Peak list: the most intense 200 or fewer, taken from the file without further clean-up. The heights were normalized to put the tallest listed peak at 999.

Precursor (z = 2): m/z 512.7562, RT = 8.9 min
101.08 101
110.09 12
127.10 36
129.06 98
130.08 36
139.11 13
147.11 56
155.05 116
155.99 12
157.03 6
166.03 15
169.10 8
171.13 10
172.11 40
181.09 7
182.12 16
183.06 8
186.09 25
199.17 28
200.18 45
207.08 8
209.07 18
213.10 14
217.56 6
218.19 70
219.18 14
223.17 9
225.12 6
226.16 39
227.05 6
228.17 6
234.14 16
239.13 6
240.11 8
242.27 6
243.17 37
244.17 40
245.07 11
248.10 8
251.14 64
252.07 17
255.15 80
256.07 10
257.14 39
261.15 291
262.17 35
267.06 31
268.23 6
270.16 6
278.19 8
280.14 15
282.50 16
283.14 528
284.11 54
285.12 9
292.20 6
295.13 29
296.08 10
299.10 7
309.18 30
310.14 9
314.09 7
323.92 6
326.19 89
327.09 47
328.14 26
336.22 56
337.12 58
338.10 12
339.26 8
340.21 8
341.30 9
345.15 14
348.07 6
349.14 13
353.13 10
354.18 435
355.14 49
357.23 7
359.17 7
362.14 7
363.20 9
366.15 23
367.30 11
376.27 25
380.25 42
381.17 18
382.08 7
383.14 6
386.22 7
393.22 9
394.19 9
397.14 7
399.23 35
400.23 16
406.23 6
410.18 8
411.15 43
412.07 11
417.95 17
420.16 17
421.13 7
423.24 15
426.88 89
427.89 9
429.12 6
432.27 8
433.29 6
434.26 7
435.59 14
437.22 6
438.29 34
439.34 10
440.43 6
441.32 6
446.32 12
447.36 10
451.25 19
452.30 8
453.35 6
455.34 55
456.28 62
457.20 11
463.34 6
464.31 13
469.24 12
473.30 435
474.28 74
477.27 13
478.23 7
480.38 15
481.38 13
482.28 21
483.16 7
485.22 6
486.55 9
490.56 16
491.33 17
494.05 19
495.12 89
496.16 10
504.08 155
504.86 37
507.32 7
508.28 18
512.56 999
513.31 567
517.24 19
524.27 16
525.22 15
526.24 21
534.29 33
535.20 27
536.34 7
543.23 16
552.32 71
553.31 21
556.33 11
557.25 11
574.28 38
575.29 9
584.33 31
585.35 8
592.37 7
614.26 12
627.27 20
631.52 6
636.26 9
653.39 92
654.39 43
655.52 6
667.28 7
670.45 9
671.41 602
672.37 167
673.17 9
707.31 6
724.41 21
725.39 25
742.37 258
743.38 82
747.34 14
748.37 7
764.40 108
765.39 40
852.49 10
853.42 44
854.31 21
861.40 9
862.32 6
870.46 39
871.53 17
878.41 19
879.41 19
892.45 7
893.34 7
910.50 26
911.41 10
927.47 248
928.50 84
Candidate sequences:
1. PGQAPTPDNK - 99%
Theoretical neutral mass: 1023.4985 Da | Intensity explained: 55% | Bonds covered: 9 of 9 | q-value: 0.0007 | Protein: Extracellular solute-binding protein family 1 (Ccel_0150, B8I4I4) | Taxon: Ruminiclostridium cellulolyticum | Termini: one end was not made by the enzyme
Assignments: a2 127.10; y1-H2O 129.06; y1 147.11; b2 155.05; y2-H2O 243.17; y2-NH3 244.17; a3 255.15; y2 261.15; b3 283.14; a4 326.19; b4-H2O 336.22; b4-NH3 337.12; b4 354.18; b4 iso1 355.14; y3 376.27; y8-H2O++ 426.88; b5 451.25; b5 iso1 452.30; y4-NH3 456.28; y4-NH3 iso1 457.20; y4 473.30; y4 iso1 474.28; precursor-H2O++ 504.08; b6-H2O 534.29; b6 552.32; b6 iso1 553.31; y5 574.28; y5 iso1 575.29; y6-H2O 653.39; y6 671.41; y6 iso1 672.37; y7-H2O 724.41; y7-NH3 725.39; y7 742.37; y7 iso1 743.38; b8-NH3 747.34; b8-NH3 iso1 748.37; b8 764.40; b8 iso1 765.39; y8-NH3 853.42; y8-NH3 iso1 854.31; y8 870.46; y8 iso1 871.53; b9 878.41; y9 927.47; y9 iso1 928.50

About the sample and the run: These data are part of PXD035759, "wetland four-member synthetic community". Recorded for this sample: organism: Ruminiclostridium cellulolyticum + Desulfovibrio vulgaris + Methanospirillum hungatei + Methanosaeta concilii; strain: H10 + Hildenborough + JF-1 + GP6; material: cells (quad-culture cell pellet); medium: modified VM medium with 10 g/L cellulose. Proteins were subjected to digestion with trypsin. Spectra were recorded on LTQ Orbitrap Elite using HCD fragmentation. Fragment m/z values are accurate only to about 0.5.